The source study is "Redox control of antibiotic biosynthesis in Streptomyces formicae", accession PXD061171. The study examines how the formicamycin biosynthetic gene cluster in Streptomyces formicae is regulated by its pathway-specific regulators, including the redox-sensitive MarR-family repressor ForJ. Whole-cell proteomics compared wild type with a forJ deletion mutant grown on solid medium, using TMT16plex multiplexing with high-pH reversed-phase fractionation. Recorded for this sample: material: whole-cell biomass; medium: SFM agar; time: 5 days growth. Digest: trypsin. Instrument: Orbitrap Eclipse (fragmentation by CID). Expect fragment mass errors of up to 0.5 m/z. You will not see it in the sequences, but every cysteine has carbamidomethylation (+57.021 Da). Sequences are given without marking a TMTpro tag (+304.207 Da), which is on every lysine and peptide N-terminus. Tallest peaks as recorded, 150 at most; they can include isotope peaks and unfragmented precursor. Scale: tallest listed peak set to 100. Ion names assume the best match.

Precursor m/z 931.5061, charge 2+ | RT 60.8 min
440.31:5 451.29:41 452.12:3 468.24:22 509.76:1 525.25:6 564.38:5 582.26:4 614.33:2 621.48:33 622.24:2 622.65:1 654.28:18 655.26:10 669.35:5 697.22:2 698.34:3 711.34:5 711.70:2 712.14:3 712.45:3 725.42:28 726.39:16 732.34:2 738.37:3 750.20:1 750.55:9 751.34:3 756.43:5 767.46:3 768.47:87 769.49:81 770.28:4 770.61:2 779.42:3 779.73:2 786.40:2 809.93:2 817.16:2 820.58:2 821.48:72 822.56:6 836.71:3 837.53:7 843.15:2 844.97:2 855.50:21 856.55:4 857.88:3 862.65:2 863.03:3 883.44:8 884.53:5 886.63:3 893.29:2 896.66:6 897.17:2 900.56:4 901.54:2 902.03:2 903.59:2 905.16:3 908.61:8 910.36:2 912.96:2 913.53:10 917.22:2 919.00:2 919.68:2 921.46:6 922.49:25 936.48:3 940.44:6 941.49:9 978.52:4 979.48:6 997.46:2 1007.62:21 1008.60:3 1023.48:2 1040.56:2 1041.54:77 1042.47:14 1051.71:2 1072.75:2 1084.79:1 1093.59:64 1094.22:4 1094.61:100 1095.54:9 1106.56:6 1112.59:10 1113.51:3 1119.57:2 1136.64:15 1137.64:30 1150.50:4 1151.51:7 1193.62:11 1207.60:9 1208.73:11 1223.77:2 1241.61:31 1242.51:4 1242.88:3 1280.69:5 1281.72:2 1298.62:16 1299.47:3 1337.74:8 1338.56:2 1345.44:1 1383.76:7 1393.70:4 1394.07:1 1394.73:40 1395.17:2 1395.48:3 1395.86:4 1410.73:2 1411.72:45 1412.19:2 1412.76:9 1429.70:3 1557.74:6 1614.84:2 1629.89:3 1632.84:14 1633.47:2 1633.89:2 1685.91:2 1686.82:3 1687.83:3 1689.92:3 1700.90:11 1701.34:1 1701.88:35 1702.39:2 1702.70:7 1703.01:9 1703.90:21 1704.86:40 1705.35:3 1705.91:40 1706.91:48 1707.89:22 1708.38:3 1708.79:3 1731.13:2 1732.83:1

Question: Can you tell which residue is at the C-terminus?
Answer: Lysine [K].

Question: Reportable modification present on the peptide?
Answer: No.

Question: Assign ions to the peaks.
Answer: 451.29 = y1, 621.48 = y3, 750.55 = y4, 821.48 = y5, 936.48 = y6, 1007.62 = y7, 1106.56 = y8, 1193.62 = y9, 1337.74 = y11, 1394.73 = y12, 468.24 = b1, 525.25 = b2, 582.26 = b3, 669.35 = b4, 756.43 = b5, 855.50 = b6, 1041.54 = b8, 1112.59 = b9, 1241.61 = b10, 1298.62 = b11, 1411.72 = b12, 738.37 = b5-H2O, 837.53 = b6-H2O, 1094.61 = b9-H2O, 1393.70 = b12-H2O, 440.31 = a1, 1383.76 = a12, 922.49 = precursor-H2O^2, 452.12 = y1 isotope, 822.56 = y5 isotope, 856.55 = b6 isotope, 1008.60 = y7 isotope, 1042.47 = b8 isotope, 1095.54 = b9-H2O isotope, 1113.51 = b9 isotope, 1242.51 = b10 isotope, 1299.47 = b11 isotope, 1338.56 = y11 isotope

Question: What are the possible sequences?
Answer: YGGSSVADAEGIK (prob. 0.90)

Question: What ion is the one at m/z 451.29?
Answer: m/z 451.29 is identified as y1, representing the last residue (K), charge 1+.

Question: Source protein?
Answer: Aspartokinase (J4032_01685, A0ABY3WKL6), residues 8 to 20; the same sequence is also encoded elsewhere (other genes: 1).

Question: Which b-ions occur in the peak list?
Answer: b1, b2, b3, b4, b5, b6, b8, b9, b10, b11 and b12.

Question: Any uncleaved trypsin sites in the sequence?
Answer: Missed sites: 0.